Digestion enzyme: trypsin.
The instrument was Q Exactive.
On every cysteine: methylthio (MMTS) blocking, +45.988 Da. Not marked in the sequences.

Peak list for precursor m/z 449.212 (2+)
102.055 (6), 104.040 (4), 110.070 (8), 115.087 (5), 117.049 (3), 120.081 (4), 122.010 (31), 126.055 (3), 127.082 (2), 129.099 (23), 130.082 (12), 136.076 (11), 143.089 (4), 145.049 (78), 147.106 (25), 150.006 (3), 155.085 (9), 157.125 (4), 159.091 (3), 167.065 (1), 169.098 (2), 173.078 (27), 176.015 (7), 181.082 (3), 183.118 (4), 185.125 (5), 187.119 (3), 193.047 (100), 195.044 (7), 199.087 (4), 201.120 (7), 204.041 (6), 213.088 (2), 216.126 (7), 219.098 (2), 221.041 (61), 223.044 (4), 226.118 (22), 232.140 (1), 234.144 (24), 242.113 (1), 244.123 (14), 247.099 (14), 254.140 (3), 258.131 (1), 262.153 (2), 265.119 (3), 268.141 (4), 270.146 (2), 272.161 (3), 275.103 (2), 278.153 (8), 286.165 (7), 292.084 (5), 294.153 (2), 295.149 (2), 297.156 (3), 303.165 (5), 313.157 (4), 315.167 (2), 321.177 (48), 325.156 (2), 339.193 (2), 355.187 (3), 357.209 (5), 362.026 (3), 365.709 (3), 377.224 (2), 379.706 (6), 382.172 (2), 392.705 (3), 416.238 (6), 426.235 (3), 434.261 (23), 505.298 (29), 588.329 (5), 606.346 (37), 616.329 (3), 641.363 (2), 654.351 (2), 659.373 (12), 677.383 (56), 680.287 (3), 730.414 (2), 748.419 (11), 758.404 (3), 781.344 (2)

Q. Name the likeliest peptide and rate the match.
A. CAATALSSK
Chance of being right: 99%
Also possible: none in contention

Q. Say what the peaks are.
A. 122.010 is a1, 193.047 is a2, 221.041 is b2, 234.144 is y2, 272.161 is internal ALS, 303.165 is y3-18, 315.167 is internal AATA, 321.177 is y3, 339.193 is y7(2+), 365.709 is y8-18(2+), 434.261 is y4, 505.298 is y5, 588.329 is y6-18, 606.346 is y6, 659.373 is y7-18, 677.383 is y7, 730.414 is y8-18, 748.419 is y8

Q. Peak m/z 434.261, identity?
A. The ion y4 accounts for m/z 434.261: the last 4 residues (LSSK), charge 1+.